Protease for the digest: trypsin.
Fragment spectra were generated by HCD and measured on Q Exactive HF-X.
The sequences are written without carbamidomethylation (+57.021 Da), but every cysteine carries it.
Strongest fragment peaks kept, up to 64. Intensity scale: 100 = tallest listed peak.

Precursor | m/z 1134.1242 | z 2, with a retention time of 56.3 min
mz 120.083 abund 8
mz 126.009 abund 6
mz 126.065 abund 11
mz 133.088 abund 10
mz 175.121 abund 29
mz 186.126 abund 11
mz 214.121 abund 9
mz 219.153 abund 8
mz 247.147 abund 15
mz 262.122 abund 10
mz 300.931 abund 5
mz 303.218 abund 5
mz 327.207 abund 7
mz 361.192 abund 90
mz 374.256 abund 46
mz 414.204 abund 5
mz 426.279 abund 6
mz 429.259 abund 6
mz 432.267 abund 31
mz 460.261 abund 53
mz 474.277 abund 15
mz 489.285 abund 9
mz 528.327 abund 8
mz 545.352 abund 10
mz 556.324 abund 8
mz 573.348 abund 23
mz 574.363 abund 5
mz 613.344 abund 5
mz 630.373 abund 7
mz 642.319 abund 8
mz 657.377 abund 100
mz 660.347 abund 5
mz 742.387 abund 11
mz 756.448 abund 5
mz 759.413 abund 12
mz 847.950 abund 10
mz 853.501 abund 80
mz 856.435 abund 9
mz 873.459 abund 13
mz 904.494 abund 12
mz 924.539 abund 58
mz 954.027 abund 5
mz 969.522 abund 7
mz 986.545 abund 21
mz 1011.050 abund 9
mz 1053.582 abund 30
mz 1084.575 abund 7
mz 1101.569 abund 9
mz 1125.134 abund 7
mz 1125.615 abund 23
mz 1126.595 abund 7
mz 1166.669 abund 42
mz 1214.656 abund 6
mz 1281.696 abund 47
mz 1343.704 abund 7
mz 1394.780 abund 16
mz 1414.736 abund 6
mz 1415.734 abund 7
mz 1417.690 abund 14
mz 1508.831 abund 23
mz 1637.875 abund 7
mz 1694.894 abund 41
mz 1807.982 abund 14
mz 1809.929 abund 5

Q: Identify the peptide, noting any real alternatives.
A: VFNVLGENIDLEAPVPADAKR
P(correct): 99%
Close rivals: none

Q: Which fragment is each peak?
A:
120.083	imm(F)
175.121	y(1)+
186.126	internal-NV-CO
214.121	internal-NV
219.153	a(2)+
247.147	b(2)+
262.122	internal-FN
303.218	y(2)+
327.207	internal-NVL
361.192	b(3)+
374.256	y(3)+
414.204	internal-LGEN
432.267	a(4)+
460.261	b(4)+
474.277	internal-FNVL
489.285	y(4)+
545.352	a(5)+
556.324	b(5)-NH3+
573.348	b(5)+
613.344	b(6)-NH3+
630.373	b(6)+
657.377	y(6)+
742.387	b(7)-NH3+
756.448	y(7)+
759.413	b(7)+
847.950	y(16)++
853.501	y(8)+
856.435	b(8)-NH3+
873.459	b(8)+
904.494	y(17)++
924.539	y(9)+
954.027	y(18)++
969.522	b(9)-NH3+
986.545	b(9)+
1011.050	y(19)++
1053.582	y(10)+
1101.569	b(10)+
1125.615	parent-NH3++
1166.669	y(11)+
1214.656	b(11)+
1281.696	y(12)+
1343.704	b(12)+
1394.780	y(13)+
1414.736	b(13)+
1415.734	b(13)+ isotope
1508.831	y(14)+
1637.875	y(15)+
1694.894	y(16)+
1807.982	y(17)+

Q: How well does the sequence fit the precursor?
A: The deviation from the calculated m/z of 1134.1051 is +16.8 ppm.

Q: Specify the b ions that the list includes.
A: b2, b3, b4, b5, b6, b7, b8, b9, b10, b11, b12 and b13.